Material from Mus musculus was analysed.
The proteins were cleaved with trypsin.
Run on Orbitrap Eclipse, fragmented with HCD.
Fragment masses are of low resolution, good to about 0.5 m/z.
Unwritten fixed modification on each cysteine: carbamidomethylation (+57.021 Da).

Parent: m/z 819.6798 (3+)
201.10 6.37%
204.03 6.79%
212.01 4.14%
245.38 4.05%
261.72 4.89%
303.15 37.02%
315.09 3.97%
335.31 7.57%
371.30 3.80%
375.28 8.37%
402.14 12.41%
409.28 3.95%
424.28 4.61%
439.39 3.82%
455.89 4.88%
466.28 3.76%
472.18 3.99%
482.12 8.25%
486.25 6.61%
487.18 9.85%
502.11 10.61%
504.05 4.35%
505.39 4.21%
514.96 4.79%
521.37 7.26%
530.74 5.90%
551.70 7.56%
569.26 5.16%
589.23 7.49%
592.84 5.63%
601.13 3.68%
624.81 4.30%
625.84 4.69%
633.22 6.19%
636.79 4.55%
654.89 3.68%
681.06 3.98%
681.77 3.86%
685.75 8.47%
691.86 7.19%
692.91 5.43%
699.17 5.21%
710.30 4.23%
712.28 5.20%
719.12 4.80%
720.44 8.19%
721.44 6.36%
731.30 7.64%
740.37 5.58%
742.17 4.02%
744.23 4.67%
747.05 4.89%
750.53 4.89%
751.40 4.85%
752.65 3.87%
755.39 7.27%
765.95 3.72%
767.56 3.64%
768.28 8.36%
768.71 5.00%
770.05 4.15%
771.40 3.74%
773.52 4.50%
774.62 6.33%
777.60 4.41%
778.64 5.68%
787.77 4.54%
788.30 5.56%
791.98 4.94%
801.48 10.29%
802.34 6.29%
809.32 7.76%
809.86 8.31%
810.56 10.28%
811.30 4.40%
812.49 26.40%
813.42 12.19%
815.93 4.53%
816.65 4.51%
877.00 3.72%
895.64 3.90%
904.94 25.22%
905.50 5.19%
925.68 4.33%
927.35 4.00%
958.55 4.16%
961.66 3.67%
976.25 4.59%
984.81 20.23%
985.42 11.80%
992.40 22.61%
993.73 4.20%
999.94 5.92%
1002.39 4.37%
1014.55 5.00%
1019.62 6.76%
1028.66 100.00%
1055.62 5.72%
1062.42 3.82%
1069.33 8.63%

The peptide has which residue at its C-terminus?
That is lysine (K).

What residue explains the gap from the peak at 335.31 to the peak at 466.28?
Observed 130.97, residue mass 131.04, matched to methionine (M).

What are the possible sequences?
[Acetyl]-MEVSCGQAESSEKPNAEDMTSK
Estimated confidence: 0.99
Lower-ranked matches: none in contention

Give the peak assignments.
m/z 335.31: y3
m/z 466.28: y4
m/z 710.30: y6
m/z 992.40: y9
m/z 812.49: y15²⁺
m/z 904.94: y17²⁺
m/z 984.81: y18²⁺
m/z 1028.66: y19²⁺
m/z 303.15: b2
m/z 402.14: b3
m/z 768.28: y14-NH3²⁺ or y14-H2O²⁺

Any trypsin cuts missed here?
None.